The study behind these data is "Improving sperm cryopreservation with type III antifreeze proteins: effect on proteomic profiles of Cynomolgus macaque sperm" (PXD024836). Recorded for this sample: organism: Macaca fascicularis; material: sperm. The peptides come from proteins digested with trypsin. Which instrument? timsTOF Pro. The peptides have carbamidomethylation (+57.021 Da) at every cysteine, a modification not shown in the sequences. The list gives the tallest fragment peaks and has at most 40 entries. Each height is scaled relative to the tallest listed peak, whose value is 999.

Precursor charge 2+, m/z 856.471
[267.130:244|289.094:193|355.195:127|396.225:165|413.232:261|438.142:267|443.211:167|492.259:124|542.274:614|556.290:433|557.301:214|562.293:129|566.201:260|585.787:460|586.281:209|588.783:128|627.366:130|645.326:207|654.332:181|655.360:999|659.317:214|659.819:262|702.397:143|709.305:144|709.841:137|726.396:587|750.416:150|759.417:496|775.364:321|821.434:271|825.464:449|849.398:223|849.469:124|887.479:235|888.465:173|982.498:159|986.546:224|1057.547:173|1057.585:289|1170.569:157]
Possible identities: {"IEIEAVAVQGPLTTASL": "90%"}
PTMs: none
Chemical formula: C76H130N18O26
Calculated mass: 1710.9404 Da
Measured neutral mass: 1710.927 Da
Order not fixed by the main ion series: I1-A5, P11-L12, T13-L17
Annotation: b6 655.360, b7 726.396, y8 759.417, b8 825.464, b5 556.290, y11 1057.585, y9 887.479, y10 986.546, internal-EIEA 443.211, y7 702.397, a6 627.366, y5 492.259